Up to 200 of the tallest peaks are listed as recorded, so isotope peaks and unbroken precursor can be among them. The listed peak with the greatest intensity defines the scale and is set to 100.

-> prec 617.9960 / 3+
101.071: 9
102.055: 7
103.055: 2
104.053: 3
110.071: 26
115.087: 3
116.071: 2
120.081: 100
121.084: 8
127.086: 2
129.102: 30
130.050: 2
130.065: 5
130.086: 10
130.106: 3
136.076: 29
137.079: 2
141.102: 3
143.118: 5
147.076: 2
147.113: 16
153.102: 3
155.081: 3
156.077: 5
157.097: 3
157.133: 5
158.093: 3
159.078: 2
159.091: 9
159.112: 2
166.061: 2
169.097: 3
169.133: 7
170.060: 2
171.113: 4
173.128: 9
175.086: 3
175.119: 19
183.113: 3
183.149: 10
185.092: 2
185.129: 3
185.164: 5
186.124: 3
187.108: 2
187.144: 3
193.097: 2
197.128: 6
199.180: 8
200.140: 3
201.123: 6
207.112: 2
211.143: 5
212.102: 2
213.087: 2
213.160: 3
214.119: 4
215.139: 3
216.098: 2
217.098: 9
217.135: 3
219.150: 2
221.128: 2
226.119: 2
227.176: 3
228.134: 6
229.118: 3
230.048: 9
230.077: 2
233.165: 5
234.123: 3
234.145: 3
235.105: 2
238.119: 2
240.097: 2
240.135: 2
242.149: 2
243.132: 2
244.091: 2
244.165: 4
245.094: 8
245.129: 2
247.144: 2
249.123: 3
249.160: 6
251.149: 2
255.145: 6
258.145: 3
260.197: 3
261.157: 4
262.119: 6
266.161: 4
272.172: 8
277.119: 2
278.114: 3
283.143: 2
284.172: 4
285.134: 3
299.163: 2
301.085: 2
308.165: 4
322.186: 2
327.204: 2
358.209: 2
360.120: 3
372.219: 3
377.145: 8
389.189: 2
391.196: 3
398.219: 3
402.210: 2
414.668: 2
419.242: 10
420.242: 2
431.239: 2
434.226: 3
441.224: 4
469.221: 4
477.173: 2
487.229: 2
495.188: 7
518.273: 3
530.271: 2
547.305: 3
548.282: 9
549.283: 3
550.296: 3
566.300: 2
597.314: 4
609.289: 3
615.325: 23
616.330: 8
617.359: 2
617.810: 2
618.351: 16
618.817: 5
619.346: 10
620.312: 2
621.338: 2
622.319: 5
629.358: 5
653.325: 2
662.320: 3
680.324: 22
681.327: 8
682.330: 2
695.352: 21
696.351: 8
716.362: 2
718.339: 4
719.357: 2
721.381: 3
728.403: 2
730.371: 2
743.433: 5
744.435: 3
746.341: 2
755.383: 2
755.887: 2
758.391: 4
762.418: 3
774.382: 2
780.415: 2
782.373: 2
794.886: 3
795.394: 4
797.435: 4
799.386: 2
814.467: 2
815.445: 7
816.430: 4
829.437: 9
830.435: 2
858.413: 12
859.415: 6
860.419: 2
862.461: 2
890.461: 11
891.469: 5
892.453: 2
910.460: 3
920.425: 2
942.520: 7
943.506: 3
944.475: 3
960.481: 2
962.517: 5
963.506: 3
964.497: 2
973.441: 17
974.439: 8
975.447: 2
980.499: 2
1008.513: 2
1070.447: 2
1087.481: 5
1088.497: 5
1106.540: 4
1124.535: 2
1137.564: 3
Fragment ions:
102.055	imm E
110.071	imm H
120.081	imm F
121.084	imm F isotope
129.102	y1-H2O
130.086	y1-NH3
136.076	imm Y
137.079	imm Y isotope
147.113	y1
266.161	y2-H2O
284.172	y2
299.163	y5-H2O^2
308.165	y5^2
358.209	internal PLF
389.189	b7^2
431.239	y3
469.221	internal PSFH
518.273	y4
597.314	y5-H2O
609.289	b5
615.325	y5
616.330	y5 isotope
662.320	b6-H2O
680.324	b6
681.327	b6 isotope
682.330	b6 2nd isotope
728.403	y6
797.435	y7-H2O
815.445	y7
862.461	a8
890.461	b8
891.469	b8 isotope
962.517	y8
1106.540	b10-H2O
Ranked matches:
  KSETYAPLFSLPSFHK (confidence 0.99)
Mods: none | Calculated monoisotopic mass: 1850.9567 Da | Explained intensity: 36% | Bond coverage: 11 of 15 | From protein: Serine/threonine-protein kinase SMG1 (SMG1, Q96Q15) | Position in protein: 744-759 | Species: Homo sapiens
Likely interfering peptide: IGGVQQDTILAEGLHFR/3 at m/z 618.67, with b2 171.113, y1 175.119, b3 228.134, y2 322.186, b4 327.204, y6 758.391, y7 829.437, y8 942.520

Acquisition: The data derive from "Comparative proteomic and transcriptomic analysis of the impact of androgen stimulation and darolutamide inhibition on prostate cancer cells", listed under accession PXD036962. Sample organism: Homo sapiens. Recorded for this sample: strain: VCaP; material: prostate cancer cell line. Proteolysis was carried out with trypsin. Tandem mass spectra were obtained on Q Exactive Plus by means of HCD fragmentation.